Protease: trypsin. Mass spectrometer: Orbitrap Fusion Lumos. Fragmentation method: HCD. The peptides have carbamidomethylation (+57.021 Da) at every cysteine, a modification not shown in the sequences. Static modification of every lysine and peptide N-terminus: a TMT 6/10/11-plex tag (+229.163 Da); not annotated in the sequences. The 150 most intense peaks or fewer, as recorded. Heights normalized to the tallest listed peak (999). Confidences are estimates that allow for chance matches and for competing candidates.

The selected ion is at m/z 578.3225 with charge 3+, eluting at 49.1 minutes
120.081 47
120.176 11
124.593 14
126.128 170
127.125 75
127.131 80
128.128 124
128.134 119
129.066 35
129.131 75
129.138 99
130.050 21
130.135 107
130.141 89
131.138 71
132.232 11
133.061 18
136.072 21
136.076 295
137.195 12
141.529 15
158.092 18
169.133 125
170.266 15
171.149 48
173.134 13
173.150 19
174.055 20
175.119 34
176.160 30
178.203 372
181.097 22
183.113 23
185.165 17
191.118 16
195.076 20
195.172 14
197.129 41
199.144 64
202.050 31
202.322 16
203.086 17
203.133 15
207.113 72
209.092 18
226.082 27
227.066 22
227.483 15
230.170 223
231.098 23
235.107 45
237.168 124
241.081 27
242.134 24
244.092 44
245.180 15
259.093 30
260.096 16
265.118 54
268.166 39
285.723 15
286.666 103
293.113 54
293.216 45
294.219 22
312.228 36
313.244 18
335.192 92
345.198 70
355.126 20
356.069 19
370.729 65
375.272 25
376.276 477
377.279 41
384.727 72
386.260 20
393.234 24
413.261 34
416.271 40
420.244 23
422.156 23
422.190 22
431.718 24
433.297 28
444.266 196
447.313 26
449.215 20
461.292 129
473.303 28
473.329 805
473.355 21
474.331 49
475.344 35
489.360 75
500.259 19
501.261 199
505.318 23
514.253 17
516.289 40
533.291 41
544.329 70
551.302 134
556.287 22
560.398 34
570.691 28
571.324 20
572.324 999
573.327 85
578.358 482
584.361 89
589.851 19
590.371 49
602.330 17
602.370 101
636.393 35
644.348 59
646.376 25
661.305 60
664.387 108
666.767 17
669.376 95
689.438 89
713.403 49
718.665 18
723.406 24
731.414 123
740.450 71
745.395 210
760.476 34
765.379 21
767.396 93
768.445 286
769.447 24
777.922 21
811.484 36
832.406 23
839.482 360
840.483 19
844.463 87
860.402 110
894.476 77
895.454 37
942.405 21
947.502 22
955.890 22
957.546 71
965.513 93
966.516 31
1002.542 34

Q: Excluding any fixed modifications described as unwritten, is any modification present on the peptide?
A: No, none to report.

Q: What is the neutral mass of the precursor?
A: The m/z less the proton mass (1.00728), all multiplied by 3, is 1731.946 Da.

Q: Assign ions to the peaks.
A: 126.128 (reporter), 127.125 (reporter), 127.131 (reporter), 128.128 (reporter), 128.134 (reporter), 129.131 (reporter), 129.138 (reporter), 130.135 (reporter), 130.141 (reporter), 131.138 (reporter), 136.076 (imm. Y), 169.133 (PV-28 internal), 197.129 (PV internal), 207.113 (AY-28 internal), 230.170 (intact tag), 231.098 (EE-28 internal), 235.107 (AY internal), 237.168 (y(2)^2), 241.081 (EE-18 internal), 259.093 (EE internal), 265.118 (YE-28 internal), 268.166 (PVA internal), 293.113 (YE internal), 345.198 (b(1)), 376.276 (y(1)), 377.279 (y(1) iso1), 416.271 (a(2)), 422.156 (YEE internal), 444.266 (b(2)), 473.329 (y(2)), 474.331 (y(2) iso1), 544.329 (a(3)), 572.324 (b(3)), 573.327 (b(3) iso1), 584.361 (y(3)-18), 602.370 (y(3)), 669.376 (b(4)), 713.403 (y(4)-18), 731.414 (y(4)), 740.450 (a(5)), 768.445 (b(5)), 769.447 (b(5) iso1), 811.484 (a(6)), 839.482 (b(6)), 840.483 (b(6) iso1), 894.476 (y(5)), 947.502 (y(6)-18), 965.513 (y(6)), 966.516 (y(6) iso1), 1002.542 (b(7))

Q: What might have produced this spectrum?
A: DVQPVAYEEPK
Est. probability: 0.99

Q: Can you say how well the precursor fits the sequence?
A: The mass error is +0.4 ppm, as the calculated m/z is 578.3222.

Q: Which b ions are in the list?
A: b1, b2, b3, b4, b5, b6 and b7.